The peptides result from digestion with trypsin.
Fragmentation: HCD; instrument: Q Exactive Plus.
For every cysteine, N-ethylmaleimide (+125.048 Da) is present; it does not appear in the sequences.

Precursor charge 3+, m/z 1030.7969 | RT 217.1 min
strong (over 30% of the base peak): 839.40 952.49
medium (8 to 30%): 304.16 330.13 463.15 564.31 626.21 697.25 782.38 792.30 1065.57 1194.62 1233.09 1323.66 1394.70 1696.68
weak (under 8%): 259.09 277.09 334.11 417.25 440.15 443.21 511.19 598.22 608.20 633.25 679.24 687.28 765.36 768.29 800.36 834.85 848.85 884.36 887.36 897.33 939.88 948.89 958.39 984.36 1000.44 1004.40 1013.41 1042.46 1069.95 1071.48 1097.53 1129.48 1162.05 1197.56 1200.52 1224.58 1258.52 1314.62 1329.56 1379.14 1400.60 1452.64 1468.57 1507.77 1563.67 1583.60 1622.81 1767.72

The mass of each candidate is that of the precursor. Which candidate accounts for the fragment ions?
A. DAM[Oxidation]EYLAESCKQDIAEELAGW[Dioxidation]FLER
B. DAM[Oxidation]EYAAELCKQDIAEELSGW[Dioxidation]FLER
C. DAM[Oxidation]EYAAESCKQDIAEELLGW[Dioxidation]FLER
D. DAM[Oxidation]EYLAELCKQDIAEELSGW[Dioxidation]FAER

Option: C; peptide: DAM[Oxidation]EYAAESCKQDIAEELLGW[Dioxidation]FLER. b and y ions matched in the spectrum: 12 for A, 18 for B, 35 for C and 8 for D.

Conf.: good, 90%
What each peak is: 839.40 [y6], 952.49 [y7], 1065.57 [y8], 1394.70 [y11], 1194.62 [y9], 782.38 [y5], 304.16 [y2], 1323.66 [y10], 463.15 [b4], 697.25 [b6], 792.30 [b13(2+)], 1696.68 [b14], 1233.09 [y20(2+)], 626.21 [b5], 330.13 [int(AEE)], 564.31 [y4], 768.29 [b7], 334.11 [b3], 1013.41 [b17(2+)], 1583.60 [b13], 1197.56 [y19(2+)], 897.33 [b8], 948.89 [b16(2+)], 417.25 [y3], 848.85 [b14(2+)], 765.36 [y5-17], 884.36 [b15(2+)], 277.09 [int(M[Oxidation]E)], 1314.62 [y21(2+)], 443.21 [int(IAEE)], 259.09 [int(EE)], 598.22 [a5], 440.15 [int(M[Oxidation]EY)], 1162.05 [y18(2+)], 1097.53 [y17(2+)], 633.25 [b6-64], 1379.14 [y22(2+)], 1767.72 [b15], 1069.95 [b18(2+)], 1622.81 [y13], 984.36 [b9], 1224.58 [y20-17(2+)], 1507.77 [y12], 1004.40 [b17-18(2+)], 679.24 [b6-18], 608.20 [b5-18], 511.19 [int(AM[Oxidation]EY)], 1468.57 [b12], 939.88 [b16-18(2+)]